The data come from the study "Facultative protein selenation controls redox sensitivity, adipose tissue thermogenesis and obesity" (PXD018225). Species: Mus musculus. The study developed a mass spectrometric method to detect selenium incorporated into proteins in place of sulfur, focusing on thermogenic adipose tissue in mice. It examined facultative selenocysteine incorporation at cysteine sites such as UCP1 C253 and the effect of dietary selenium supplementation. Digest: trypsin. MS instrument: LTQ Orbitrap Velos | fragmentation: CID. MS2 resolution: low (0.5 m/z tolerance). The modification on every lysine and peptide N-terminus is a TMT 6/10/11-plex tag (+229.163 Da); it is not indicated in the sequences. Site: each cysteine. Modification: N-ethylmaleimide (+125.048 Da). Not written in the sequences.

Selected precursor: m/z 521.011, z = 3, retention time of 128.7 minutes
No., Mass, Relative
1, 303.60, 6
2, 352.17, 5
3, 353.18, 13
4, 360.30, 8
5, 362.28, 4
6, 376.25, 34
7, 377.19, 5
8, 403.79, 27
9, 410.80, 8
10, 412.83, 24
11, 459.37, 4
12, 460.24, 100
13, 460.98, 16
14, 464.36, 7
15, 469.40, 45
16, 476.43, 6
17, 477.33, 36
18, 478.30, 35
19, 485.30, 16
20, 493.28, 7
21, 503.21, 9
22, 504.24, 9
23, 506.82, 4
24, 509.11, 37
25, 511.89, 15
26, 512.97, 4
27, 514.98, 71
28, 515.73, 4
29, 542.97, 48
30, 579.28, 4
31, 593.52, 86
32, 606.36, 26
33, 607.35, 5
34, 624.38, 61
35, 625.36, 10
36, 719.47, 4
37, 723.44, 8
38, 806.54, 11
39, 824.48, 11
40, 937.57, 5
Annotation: 376.25 = y1; 477.33 = y2; 624.38 = y3; 476.43 = y6^2; 723.44 = b5; 362.28 = b5^2; 824.48 = b6; 412.83 = b6^2; 937.57 = b7; 469.40 = b7^2; 542.97 = b8^2; 593.52 = b9^2; 459.37 = y2-18; 606.36 = y3-18; 719.47 = y4-18; 410.80 = y5-18^2; 493.28 = b3-18; 353.18 = b5-18^2; 806.54 = b6-18; 403.79 = b6-18^2; 460.24 = b7-18^2 or y2-17; 514.98 = p-18^3; 377.19 = y1+i; 625.36 = y3+i
Candidate: ALPVLTLFTK (very strong)
Mods: only the fixed ones | Elemental formula: C70[13C]8H131N13[15N]2O17 | Theoretical neutral mass: 1560.0056 Da | Explained intensity: 78% | Bond coverage: 6 of 9 | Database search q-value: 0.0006